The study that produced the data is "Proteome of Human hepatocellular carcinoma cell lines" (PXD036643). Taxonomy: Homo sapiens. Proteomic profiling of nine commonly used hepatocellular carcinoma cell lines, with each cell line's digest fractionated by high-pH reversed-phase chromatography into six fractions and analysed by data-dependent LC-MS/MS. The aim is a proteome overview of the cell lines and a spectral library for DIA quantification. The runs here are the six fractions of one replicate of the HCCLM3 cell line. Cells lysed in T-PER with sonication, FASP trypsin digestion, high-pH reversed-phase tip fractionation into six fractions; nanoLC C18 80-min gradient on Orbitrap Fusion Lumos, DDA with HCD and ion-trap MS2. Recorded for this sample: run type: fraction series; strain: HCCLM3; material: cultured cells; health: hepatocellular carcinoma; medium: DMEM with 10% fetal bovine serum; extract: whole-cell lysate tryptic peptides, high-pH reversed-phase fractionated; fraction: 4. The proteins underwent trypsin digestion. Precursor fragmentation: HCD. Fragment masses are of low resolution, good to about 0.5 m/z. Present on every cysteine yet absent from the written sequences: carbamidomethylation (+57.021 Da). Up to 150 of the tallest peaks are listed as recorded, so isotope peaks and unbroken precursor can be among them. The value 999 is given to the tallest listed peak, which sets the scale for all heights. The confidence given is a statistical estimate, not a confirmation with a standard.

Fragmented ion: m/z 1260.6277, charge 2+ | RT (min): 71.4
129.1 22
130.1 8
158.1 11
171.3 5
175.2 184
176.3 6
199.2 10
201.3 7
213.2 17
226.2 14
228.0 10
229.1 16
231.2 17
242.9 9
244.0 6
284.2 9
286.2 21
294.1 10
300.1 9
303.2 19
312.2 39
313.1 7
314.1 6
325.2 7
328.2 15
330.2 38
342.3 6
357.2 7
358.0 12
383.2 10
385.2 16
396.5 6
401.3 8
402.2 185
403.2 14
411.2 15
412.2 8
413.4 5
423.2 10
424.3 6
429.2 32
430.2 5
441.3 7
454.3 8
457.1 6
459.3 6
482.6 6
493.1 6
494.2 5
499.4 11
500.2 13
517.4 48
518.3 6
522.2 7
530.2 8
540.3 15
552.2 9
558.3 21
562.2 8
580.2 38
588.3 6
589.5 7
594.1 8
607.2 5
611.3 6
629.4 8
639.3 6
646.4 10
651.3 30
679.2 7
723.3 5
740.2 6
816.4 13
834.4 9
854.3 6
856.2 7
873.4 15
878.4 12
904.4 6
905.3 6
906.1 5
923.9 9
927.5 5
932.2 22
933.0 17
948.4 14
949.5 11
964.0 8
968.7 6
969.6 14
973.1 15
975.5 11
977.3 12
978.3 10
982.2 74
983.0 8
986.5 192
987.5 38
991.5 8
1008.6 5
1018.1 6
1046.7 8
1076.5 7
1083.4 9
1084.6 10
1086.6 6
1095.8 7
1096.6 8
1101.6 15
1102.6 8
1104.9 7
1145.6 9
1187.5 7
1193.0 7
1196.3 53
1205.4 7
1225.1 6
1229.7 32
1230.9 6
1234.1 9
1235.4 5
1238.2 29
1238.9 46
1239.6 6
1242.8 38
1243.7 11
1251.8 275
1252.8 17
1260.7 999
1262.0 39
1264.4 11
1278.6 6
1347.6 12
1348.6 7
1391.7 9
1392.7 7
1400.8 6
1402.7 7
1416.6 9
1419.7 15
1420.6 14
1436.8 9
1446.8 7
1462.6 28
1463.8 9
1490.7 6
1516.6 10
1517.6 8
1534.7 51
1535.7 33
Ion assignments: y1 175.2, y2 303.2, y3 402.2, y4 517.4, y5 646.4, y7 816.4, y8 873.4, y9 986.5, y10 1101.6, y12 1416.6, y21++ 1196.3, b3 330.2, b4 429.2, b5 580.2, b8 904.4, b12 1419.7, b13 1534.7, y3-NH3 385.2, b3-H2O 312.2, b4-H2O 411.2, b5-H2O 562.2, b10-H2O 1086.6, b12-NH3 1402.7, b13-H2O 1516.6, a5 552.2, a6 651.3, a9 975.5, a10 1076.5, parent-H2O++ 1251.8, y3 iso1 403.2, b4 iso1 430.2, y4 iso1 518.3, y9 iso1 987.5, y10 iso1 1102.6, b12 iso1 1420.6, b13 iso1 1535.7
Top hit: ETVVEVPQVTWEDIGGLEDVKR, carrying a sodium ion in place of a proton (+21.982 Da) at an undetermined site 0.90
Neutral mass: 2519.241 Da